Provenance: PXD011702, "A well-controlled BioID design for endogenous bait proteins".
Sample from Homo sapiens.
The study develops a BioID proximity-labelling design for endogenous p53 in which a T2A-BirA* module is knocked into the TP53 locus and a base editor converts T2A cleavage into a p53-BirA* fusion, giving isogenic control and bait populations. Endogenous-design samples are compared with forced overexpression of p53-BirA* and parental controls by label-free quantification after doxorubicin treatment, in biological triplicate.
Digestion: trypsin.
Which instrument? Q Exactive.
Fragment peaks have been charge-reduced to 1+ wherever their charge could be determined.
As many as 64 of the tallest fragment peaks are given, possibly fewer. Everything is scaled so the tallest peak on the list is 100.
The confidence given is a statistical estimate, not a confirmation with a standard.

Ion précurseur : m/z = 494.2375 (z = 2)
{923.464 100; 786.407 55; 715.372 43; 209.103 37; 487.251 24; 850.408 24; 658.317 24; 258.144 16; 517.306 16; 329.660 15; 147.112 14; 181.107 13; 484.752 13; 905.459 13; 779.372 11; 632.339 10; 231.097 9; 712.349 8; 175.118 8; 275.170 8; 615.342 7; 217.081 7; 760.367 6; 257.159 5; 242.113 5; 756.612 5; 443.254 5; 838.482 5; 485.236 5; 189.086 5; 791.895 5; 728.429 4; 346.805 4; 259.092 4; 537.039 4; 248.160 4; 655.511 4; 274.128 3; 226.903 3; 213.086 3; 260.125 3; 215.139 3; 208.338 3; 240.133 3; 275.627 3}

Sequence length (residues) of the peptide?
Its length is 8 residues.

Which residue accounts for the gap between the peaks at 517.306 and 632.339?
Delta = 115.033; match: aspartate (D) (residue mass 115.027).

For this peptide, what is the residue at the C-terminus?
Residue: arginine (R).

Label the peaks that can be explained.
175.118 [y1]; 181.107 [a2]; 209.103 [b2]; 485.236 [prec-H2O++]; 517.306 [y4]; 632.339 [y5]; 715.372 [y6-CH4SO]; 779.372 [y6]; 786.407 [y7-CH4SO]; 850.408 [y7]

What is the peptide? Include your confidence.
HAM(+15.99)DTLQR
Probability correct: 0.99

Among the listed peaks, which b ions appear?
b2.

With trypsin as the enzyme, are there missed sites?
There are none.

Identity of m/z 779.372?
m/z 779.372, ion y6, the last 6 residues (MDTLQR), charge 1+.